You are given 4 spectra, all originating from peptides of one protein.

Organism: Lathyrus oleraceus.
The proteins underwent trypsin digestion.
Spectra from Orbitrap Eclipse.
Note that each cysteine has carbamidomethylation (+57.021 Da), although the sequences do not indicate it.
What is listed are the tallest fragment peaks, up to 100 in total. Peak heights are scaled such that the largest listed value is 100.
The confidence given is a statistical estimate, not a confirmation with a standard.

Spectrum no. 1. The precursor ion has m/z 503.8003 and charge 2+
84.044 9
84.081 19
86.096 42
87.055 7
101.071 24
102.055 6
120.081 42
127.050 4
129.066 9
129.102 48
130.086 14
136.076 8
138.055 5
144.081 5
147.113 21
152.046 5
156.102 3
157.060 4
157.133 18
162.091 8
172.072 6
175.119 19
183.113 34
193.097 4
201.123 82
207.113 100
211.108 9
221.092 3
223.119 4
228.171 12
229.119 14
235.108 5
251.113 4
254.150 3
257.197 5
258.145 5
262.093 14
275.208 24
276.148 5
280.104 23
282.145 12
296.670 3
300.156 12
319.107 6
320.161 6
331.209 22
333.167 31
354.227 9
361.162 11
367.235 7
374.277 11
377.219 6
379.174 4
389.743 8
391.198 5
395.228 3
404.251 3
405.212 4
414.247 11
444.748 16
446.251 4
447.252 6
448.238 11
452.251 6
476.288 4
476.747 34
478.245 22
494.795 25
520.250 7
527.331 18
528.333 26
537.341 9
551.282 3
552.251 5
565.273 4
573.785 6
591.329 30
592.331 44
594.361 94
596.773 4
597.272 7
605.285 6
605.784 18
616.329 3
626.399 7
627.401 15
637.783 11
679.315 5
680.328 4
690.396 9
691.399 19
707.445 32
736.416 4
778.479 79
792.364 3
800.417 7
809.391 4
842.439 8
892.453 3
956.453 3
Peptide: EVAIGYVKK (confident)
Ions assigned: 594.36: y5 | 201.12: a2 | 778.48: y7 | 129.10: y1-H2O | 86.10: imm. L/I | 707.45: y6 | 494.80: p-H2O++ | 275.21: y2 | 147.11: y1 | 84.08: imm. K-NH3 | 229.12: b2 | 130.09: y1-NH3 | 282.15: b3-H2O | 300.16: b3 | 374.28: y3 | 84.04: imm. E-H2O | 537.34: y4 | 354.23: y6++ | 211.11: b2-H2O | 389.74: y7++ | 136.08: imm. Y | 320.16: int(GYV) | 452.25: b5-H2O | 102.06: a1 | 257.20: y2-H2O | 405.21: int(AIGY) | 395.23: b4-H2O

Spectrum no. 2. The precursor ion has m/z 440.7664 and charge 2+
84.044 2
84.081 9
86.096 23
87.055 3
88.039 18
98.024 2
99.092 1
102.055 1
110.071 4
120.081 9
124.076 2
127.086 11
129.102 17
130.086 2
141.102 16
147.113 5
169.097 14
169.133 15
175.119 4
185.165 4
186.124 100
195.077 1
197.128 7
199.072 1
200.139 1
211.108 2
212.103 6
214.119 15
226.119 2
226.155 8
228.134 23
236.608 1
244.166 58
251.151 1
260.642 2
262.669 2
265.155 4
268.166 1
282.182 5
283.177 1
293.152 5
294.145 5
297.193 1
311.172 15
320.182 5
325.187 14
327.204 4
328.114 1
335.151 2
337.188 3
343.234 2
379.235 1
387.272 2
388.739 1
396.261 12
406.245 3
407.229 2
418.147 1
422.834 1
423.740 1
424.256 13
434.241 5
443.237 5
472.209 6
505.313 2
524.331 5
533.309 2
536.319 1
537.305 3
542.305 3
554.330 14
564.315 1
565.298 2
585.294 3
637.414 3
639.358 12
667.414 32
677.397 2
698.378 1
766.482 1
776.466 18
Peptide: NVINPVPK (confident)
Ions assigned: 186.12: a2 | 244.17: y2 | 667.41: y6 | 228.13: int(IN) | 86.10: imm. L/I | 129.10: y1-H2O | 311.17: int(NPV) | 169.13: int(PV-CO) | 214.12: b2 | 554.33: y5 | 325.19: int(INP) | 424.26: int(VINP) | 84.08: imm. K-NH3 | 226.16: y2-H2O | 197.13: int(PV) | 212.10: int(NP) | 147.11: y1 | 327.20: b3 | 87.06: a1 | 537.31: y5-NH3 | 130.09: y1-NH3 | 343.23: y3 | 766.48: y7 | 200.14: int(IN-CO)

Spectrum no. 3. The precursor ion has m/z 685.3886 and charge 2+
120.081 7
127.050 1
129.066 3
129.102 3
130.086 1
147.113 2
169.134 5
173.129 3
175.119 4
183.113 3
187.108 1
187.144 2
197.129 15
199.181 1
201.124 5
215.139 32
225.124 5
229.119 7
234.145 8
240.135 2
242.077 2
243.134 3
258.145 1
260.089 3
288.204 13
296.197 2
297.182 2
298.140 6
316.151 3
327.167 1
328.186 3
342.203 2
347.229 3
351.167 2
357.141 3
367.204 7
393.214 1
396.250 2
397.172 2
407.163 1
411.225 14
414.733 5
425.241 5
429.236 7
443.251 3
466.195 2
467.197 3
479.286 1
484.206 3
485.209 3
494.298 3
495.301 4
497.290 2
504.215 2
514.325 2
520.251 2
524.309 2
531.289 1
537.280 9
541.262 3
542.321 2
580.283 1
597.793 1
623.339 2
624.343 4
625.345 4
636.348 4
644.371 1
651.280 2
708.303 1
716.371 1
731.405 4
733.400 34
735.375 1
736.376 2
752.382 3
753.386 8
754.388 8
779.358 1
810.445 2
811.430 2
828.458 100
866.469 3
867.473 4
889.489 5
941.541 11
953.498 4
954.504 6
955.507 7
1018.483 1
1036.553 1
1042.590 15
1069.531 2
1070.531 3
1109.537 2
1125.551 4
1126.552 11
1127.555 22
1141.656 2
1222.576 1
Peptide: LDVTLPSLQDIR (confident)
Ions assigned: 828.46: y7 | 1042.59: y9 | 411.23: b4-H2O | 288.20: y2 | 941.54: y8 | 229.12: b2 | 429.24: b4 | 298.14: int(DVT-H2O) | 201.12: a2 | 414.73: y7++ | 731.41: y6 | 175.12: y1 | 316.15: int(DVT) | 328.19: b3 | 541.26: int(PSLQD) | 524.31: b5-H2O | 811.43: y7-NH3 | 514.33: a5 | 1141.66: y10 | 542.32: b5 | 810.45: y7-H2O | 644.37: y5 | 531.29: y4
Further peaks fit a co-eluting peptide: EKSGIPSGDFFGVPVFQSR (3+), giving 258.15: b2 | 537.28: y4 | 636.35: y5 | 733.40: y6 | 889.49: y8 | 1018.48: b10 | 1036.55: y9 | 1222.58: b12

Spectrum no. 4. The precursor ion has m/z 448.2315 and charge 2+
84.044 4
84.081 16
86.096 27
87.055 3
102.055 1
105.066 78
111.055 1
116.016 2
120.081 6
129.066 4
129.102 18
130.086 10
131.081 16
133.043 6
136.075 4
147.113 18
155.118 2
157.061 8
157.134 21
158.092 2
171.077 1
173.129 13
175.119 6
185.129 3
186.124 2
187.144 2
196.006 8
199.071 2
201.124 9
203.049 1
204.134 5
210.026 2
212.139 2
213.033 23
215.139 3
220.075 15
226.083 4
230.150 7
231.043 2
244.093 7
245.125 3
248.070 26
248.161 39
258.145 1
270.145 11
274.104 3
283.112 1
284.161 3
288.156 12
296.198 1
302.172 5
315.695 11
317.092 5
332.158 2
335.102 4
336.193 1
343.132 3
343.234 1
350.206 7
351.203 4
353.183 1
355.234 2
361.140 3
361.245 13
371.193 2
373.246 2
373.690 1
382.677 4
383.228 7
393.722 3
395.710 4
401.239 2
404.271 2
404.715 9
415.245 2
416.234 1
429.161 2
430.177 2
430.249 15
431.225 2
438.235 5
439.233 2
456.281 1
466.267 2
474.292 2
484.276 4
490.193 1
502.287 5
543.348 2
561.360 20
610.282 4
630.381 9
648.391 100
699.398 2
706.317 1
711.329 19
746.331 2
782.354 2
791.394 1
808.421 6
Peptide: SCSLSLTK (confident)
Ions assigned: 648.39: y6 | 248.16: y2 | 86.10: imm. L/I | 248.07: b2 | 561.36: y5 | 129.10: y1-H2O | 147.11: y1 | 84.08: imm. K-NH3 | 220.08: a2 | 173.13: int(SL-CO) | 361.25: y3 | 288.16: int(SLS) | 315.70: y6-H2O++ | 270.15: int(SLS-H2O) | 130.09: y1-NH3 | 630.38: y6-H2O | 201.12: int(SL) | 404.72: y7++ | 230.15: y2-H2O | 808.42: y7 | 133.04: imm. C(cam) | 302.17: int(SLT) | 317.09: b3-H2O | 335.10: b3 | 395.71: y7-H2O++ | 284.16: int(SLT-H2O) | 215.14: int(LT) | 430.18: b4-H2O | 401.24: int(SLSL) | 543.35: y5-H2O | 187.14: int(LT-CO) | 343.23: y3-H2O | 791.39: y7-NH3

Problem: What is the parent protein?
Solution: RCK N-terminal domain-containing protein (KIW84_063574, A0A9D4W978, Pisum sativum).

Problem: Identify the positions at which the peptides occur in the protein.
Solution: LDVTLPSLQDIR (159-170), SCSLSLTK (359-366), EVAIGYVKK (806-814), NVINPVPK (817-824).

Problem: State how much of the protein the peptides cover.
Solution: The protein has 850 residues and they cover 37 of them (4%).